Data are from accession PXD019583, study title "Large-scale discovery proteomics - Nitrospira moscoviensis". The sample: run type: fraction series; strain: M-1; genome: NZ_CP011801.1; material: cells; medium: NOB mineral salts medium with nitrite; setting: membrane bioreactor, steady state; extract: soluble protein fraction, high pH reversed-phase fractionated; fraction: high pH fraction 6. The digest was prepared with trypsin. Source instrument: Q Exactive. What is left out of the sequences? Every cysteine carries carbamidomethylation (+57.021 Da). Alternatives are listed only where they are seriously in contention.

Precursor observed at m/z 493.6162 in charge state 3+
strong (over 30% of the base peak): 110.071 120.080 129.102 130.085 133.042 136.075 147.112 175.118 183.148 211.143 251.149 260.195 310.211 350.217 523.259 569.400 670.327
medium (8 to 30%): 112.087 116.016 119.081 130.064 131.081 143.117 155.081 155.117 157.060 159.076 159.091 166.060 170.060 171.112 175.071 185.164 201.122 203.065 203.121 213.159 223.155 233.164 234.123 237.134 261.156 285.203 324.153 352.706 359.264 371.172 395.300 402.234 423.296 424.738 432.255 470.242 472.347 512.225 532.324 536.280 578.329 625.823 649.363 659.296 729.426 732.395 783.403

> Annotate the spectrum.
147.112 is y1 +K, 260.195 is y2 +I, 359.264 is y3 +V, 472.347 is y4 +L, 569.400 is y5 +P, 285.203 is y5^2, 729.426 is y6 +C, 251.149 is b2 +LH, 350.217 is b3 +V, 578.329 is b5 +ID, 649.363 is b6 +A, 129.102 is y1-H2O, 130.085 is y1-NH3, 732.395 is b7-H2O, 223.155 is a2, 310.211 is internal PLV, 371.172 is internal CPL, 423.296 is internal PLVI, 470.242 is internal CPLV, 110.071 is imm H, 133.042 is imm C(cam)

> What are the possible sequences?
  LHVIDATCPLVIK (confidence 99%)

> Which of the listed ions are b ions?
b2, b3, b5 and b6.

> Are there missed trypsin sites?
None.

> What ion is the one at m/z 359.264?
The signal at m/z 359.264 is annotated y3: the last 3 residues (VIK), charge 1+.